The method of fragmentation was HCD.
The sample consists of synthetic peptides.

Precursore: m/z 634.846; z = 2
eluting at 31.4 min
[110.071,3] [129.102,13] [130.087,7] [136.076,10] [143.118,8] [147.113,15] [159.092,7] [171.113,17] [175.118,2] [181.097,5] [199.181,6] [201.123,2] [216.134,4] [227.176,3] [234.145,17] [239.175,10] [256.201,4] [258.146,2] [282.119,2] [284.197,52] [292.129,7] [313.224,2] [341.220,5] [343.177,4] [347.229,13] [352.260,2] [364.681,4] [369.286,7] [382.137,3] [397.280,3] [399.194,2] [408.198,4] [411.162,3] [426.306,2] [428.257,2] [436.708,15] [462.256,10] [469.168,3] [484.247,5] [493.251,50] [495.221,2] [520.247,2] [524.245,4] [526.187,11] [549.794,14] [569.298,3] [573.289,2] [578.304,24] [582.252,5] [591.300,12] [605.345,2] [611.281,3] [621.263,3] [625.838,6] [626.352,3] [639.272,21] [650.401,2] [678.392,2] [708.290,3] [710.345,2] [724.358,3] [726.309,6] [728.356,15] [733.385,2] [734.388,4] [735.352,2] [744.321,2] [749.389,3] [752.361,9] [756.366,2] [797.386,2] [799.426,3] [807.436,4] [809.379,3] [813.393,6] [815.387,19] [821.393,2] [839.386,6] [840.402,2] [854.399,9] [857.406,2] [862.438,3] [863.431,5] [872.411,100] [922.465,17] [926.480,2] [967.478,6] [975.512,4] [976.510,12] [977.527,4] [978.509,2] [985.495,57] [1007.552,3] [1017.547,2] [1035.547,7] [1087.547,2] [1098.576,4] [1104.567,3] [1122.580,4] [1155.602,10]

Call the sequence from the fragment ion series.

The precursor is at m/z 634.846, its charge is 2+, and its neutral mass is 1267.677 Da.

The y series is read from the C-terminus and starts from water plus a proton (19.018):
y1 147.113: +128.095 = K
y2 234.145: +87.032 = S
y3 347.229: +113.084 = L/I
y4 462.256: +115.027 = D
y5 591.300: +129.044 = E
y6 728.356: +137.056 = H
y7 815.387: +87.031 = S
y8 872.411: +57.024 = G
y9 985.495: +113.084 = L/I
y10 1098.576: +113.081 = L/I
y11 1155.602: +57.026 = G
Gap from the last y ion to MH+: 113.08 = L/I

b fragments, read from the N-terminus, starting with one proton (1.007):
b2 171.113: +170.106 = a gap, perhaps A + V, or G + L/I
b3 284.197: +113.084 = L/I
b4 397.280: +113.083 = L/I
b? 678.392: +281.112 = residues left unassigned
b? 807.436: +129.044 = E
b? 922.465: +115.029 = D
b? 1035.547: +113.082 = L/I
b? 1122.580: +87.033 = S
From the final b ion to the whole peptide (MH+ minus water): 128.09 = K

The matching peptide is LGILGSHEDLSK; 1267.677 Da is its calculated mass. The masses do not tell L from I, so that choice is not read from the ladders.

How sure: 99%
Interpreted peaks: immonium H (110.07), y1-H2O (129.10), y1-NH3 (130.09), a2 (143.12), y1 (147.11), b2 (171.11), internal-IL-CO (199.18), internal-LS (201.12), y2-H2O (216.13), internal-IL (227.18), y2 (234.15), a3 (256.20), internal-LGS (258.15), internal-GSH (282.12), b3 (284.20), internal-GILG (341.22), y3 (347.23), y6^2 (364.68), a4 (369.29), internal-HED (382.14), b4 (397.28), y7-H2O^2 (399.19), y7^2 (408.20), internal-GSHE (411.16), y8^2 (436.71), y4 (462.26), internal-SHED (469.17), y9-H2O^2 (484.25), y9^2 (493.25), internal-HEDL (495.22), y10^2 (549.79), y11-H2O^2 (569.30), y5-H2O (573.29), y11^2 (578.30), y5 (591.30), prec-H2O^2 (625.84), a7 (650.40), b7 (678.39), y6-H2O (710.35), y6 (728.36), y7-H2O (797.39), b8 (807.44), y7 (815.39), y8-H2O (854.40), y8 (872.41), b9 (922.47), y9-H2O (967.48), y9 (985.50), a10 (1007.55), b10 (1035.55), y10 (1098.58), b11-H2O (1104.57), b11 (1122.58), y11 (1155.60)